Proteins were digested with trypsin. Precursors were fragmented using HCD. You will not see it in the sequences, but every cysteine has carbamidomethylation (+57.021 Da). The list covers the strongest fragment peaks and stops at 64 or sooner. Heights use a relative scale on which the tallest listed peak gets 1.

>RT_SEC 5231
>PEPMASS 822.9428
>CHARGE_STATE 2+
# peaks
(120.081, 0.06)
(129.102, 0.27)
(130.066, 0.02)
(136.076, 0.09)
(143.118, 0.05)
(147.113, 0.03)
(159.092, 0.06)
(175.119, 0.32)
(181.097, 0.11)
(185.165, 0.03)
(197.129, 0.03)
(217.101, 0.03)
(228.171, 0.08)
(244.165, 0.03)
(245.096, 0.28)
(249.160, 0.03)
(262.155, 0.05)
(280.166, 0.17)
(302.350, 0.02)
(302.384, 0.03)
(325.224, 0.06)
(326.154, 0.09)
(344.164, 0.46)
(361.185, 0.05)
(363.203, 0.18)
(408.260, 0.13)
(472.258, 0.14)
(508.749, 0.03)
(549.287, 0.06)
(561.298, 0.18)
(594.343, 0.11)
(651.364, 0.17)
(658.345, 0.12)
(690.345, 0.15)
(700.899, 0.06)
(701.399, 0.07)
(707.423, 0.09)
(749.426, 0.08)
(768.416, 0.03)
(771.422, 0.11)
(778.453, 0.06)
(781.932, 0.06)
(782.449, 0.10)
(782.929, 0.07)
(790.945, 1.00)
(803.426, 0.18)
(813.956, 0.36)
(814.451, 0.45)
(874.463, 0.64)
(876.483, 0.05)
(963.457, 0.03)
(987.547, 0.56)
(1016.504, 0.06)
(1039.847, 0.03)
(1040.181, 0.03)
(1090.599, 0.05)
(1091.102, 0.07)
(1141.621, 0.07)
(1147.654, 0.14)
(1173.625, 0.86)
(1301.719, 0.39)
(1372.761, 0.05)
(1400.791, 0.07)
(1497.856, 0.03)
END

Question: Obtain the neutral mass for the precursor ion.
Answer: Applying (m/z − 1.00728) × 2 yields 1643.871 Da.

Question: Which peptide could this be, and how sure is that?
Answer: M(ox)PVKWIAIESLADR
ID confidence: confident, 99%

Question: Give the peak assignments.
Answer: 175.119 -> y1; 361.185 -> y3; 561.298 -> y5; 690.345 -> y6; 803.426 -> y7; 874.463 -> y8; 987.547 -> y9; 1173.625 -> y10; 1301.719 -> y11; 651.364 -> y11^2; 1400.791 -> y12; 700.899 -> y12^2; 1497.856 -> y13; 749.426 -> y13^2; 245.096 -> b2; 344.164 -> b3; 472.258 -> b4; 771.422 -> b6; 181.097 -> b2-CH4SO; 280.166 -> b3-CH4SO; 326.154 -> b3-H2O; 408.260 -> b4-CH4SO; 594.343 -> b5-CH4SO; 707.423 -> b6-CH4SO; 217.101 -> a2; 790.945 -> precursor-CH4SO^2; 197.129 -> int PV; 228.171 -> int VK; 325.224 -> int PVK; 159.092 -> immonium W; 701.399 -> y12^2+i

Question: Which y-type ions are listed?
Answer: y1, y3, y5, y6, y7, y8, y9, y10, y11, y12 and y13.

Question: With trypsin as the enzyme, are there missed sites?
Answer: The enzyme failed to cut after K4, giving a count of 1.

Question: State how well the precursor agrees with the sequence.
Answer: Using the theoretical m/z of 822.9425, one obtains an error of +0.3 ppm.

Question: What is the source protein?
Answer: Tyrosine-protein kinase Mer (MERTK, Q12866), residues 762 to 775 (shared; other genes: 1).